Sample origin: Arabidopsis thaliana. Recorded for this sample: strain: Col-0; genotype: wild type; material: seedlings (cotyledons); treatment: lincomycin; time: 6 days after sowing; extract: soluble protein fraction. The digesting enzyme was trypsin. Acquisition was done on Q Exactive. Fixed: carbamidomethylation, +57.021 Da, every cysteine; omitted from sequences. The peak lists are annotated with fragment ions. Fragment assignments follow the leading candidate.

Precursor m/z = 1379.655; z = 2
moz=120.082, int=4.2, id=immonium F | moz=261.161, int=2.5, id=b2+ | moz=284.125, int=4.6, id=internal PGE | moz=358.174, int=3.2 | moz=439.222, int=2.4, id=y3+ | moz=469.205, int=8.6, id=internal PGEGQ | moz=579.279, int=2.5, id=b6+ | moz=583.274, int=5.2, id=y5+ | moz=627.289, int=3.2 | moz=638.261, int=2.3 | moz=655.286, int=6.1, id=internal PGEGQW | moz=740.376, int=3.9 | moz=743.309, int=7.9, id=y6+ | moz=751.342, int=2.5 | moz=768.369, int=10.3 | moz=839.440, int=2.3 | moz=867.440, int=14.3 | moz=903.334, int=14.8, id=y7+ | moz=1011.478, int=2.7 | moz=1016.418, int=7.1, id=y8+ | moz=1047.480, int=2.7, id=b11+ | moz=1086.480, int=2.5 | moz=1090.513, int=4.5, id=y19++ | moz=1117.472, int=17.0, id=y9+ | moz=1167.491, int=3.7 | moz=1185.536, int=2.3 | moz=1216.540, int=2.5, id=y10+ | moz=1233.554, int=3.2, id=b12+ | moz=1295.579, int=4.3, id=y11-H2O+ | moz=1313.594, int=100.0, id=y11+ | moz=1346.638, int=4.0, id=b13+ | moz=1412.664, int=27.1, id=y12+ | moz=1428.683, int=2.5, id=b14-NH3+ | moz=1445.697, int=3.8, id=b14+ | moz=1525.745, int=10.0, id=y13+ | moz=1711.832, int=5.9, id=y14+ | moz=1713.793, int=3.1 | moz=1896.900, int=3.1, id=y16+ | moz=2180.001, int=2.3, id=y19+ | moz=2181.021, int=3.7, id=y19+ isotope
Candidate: FLSSGSPGEGQWIVPVTLCCGSYEK
Probability correct: 99%
Mods: only the fixed ones
Formula: C122H184N30O39S2
Theoretical neutral mass: 2757.2778 Da
Share of listed intensity explained: 82%
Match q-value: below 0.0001